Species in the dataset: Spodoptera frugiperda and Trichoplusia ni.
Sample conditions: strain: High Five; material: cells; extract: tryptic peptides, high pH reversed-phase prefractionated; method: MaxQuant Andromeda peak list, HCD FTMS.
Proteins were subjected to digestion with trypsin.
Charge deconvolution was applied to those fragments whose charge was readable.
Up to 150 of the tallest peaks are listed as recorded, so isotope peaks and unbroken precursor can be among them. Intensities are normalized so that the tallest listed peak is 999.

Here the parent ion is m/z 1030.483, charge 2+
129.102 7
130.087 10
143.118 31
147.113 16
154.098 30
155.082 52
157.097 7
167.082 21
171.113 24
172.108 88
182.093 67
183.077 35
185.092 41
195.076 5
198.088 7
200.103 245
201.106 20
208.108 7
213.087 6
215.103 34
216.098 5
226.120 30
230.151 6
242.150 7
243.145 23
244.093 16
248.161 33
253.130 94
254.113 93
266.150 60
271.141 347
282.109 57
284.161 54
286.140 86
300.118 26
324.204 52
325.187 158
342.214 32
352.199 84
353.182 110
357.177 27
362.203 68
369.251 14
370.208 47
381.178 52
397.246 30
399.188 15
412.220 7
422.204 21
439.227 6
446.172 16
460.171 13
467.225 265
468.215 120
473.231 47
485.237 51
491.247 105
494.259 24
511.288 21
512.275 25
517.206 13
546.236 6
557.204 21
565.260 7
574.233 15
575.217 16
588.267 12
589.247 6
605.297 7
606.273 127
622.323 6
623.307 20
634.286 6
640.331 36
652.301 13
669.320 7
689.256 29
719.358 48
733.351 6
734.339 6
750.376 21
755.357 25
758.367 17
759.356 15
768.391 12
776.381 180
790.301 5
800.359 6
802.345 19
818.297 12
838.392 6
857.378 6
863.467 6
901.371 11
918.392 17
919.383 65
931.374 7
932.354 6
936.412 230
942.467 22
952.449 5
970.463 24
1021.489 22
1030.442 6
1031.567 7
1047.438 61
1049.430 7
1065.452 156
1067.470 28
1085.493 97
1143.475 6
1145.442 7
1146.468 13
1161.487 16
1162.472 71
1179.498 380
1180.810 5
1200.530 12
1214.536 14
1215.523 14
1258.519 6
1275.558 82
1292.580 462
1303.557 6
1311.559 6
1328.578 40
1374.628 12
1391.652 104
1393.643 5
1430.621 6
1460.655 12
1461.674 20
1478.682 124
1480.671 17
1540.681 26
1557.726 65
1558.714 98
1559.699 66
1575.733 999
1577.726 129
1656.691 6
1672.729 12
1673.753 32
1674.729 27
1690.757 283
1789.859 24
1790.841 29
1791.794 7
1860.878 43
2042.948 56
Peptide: QAAVDPSVLNEC[Carbamidomethyl]GLDENTK
How sure: secure
Modifications: carbamidomethylation on C12 | Theoretical neutral mass: 2058.9528 Da | Explained intensity: 79% | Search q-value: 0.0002 | From protein: Eukaryotic translation initiation factor 2 subunit 1 (LOC113494236, A0A7E5VJ08) | Position in protein: 153-171 | Protein's organism: Trichoplusia ni | Order not fixed by the main ion series: Q1-A2
Fragment matches:
1575.733	y14+
1292.580	y11+
1179.498	y10+
271.141	b3+
1690.757	y15+
467.225	b5-H2O+
200.103	b2+
936.412	y8+
776.381	y7+
1065.452	y9+
606.273	y5+
1478.682	y13+
353.182	b4-NH3+
491.247	y4+
1391.652	y12+
1558.714	y14-NH3+
253.130	b3-H2O+
254.113	b3-NH3+
172.108	a2+
286.140	AVD internal
352.199	b4-H2O+
1275.558	y11-NH3+
1162.472	y10-NH3+
362.203	y3+
182.093	b2-H2O+
919.383	y8-NH3+
1557.726	y14-H2O+
1047.438	y9-H2O+
266.150	PSV-H2O internal
282.109	DPS-H2O internal
284.161	PSV internal
485.237	b5+
719.358	y6+
370.208	b4+
1860.878	y17+
185.092	PS internal
640.331	PSVLNE internal
183.077	b2-NH3+
215.103	VD internal
248.161	y2+
342.214	a4+
143.118	AV-CO internal
397.246	PSVL internal
357.177	LNE internal
300.118	DPS internal
171.113	AV internal
243.145	a3+
1021.489	parent-H2O++
167.082	PS-H2O internal
750.376	b8-H2O+
511.288	PSVLN internal
201.106	b2+ M+1
918.392	y8-H2O+
758.367	y7-H2O+
446.172	C[Carbamidomethyl]GLD internal
147.113	y1+
244.093	NE internal
1161.487	y10-H2O+
759.356	y7-NH3+
399.188	VDPS internal
652.301	b7-NH3+
460.171	DENT internal
517.206	LNEC[Carbamidomethyl] internal
768.391	b8+
1374.628	y12-NH3+
588.267	y5-H2O+
130.087	y1-NH3+
157.097	PS-CO internal
129.102	y1-H2O+
565.260	b6-NH3+
242.150	AAV internal
669.320	b7+
198.088	NT-H2O internal
863.467	b9-H2O+
230.151	y2-H2O+
213.087	DP internal
589.247	y5-NH3+
216.098	NT internal